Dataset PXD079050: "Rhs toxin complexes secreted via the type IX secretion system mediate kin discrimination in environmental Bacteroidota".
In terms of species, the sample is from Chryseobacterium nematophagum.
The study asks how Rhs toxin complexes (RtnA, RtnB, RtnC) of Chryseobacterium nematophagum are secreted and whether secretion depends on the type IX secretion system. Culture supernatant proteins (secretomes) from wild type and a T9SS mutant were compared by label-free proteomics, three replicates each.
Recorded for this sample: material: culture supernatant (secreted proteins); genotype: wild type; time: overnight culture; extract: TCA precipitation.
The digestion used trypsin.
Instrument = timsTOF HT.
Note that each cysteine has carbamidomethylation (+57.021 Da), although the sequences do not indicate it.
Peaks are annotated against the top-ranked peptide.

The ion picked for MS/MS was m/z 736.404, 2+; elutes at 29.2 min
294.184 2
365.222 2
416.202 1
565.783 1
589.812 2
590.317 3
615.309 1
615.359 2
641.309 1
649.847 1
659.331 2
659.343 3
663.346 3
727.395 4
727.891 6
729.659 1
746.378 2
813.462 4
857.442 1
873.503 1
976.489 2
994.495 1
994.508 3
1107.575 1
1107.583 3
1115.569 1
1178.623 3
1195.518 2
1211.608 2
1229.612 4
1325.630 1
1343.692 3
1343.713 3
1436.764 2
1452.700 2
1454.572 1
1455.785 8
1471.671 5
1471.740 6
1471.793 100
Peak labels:
294.18: y2
365.22: y3
615.36: y5
813.46: y7
1115.57: y10
1343.69: y12
659.33: b6
857.44: b8
994.50: b9
1107.58: b10
1178.62: b11
589.81: b11++
663.35: b12++
976.49: b9-H2O
727.40: prec-H2O++
727.89: prec-NH3++
1471.79: prec
Call: KLN(deam)TSNPTHLAFK
Probability correct: 25%
Precursor neutral mass: 1470.793 Da